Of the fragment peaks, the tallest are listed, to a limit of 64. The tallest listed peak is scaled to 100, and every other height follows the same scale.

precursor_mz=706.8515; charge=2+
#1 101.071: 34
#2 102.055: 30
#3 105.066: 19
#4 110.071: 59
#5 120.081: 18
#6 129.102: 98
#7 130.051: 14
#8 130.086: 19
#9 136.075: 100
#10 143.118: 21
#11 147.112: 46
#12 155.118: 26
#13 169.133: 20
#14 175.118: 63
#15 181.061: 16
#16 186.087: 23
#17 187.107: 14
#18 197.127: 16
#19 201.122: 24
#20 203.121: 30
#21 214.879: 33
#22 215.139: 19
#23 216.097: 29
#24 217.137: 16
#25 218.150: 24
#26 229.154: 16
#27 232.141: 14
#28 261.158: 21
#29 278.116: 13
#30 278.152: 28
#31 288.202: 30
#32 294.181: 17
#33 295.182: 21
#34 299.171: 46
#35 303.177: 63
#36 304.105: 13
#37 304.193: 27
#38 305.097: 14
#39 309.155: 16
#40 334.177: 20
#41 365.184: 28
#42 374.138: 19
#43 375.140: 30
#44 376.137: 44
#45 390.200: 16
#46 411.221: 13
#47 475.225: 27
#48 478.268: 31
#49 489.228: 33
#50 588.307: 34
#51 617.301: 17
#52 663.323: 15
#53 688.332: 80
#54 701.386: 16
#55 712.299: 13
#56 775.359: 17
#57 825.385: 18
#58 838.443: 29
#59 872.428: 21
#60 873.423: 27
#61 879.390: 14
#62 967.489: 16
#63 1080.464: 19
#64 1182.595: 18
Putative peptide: VMSQEHLLGDAGR
ID confidence: secure, 99%
Runners-up: nothing close
Modified residues: none; Mass error: +0.5 ppm; Bonds covered: 9 of 12; Protein's organism: Callithrix jacchus; Residues the ladder does not order: V1-M2, S3-Q4, G9-D10
Peaks accounted for: 175.12 is y1, 232.14 is y2, 303.18 is y3, 475.23 is y5, 588.31 is y6, 701.39 is y7, 838.44 is y8, 967.49 is y9, 1182.60 is y11, 712.30 is b6, 825.39 is b7, 411.22 is y8-NH3²⁺, 203.12 is a2, 101.07 is imm Q, 102.06 is imm E, 110.07 is imm H

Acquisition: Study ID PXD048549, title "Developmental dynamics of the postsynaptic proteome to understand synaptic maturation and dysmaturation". Species listed for the study: Callithrix jacchus and Mus musculus. Conditions of this sample: health: normal; time: adult; extract: postsynaptic density fraction. Peptides were generated by digestion with trypsin. How were the spectra acquired? On Q Exactive HF-X, using HCD.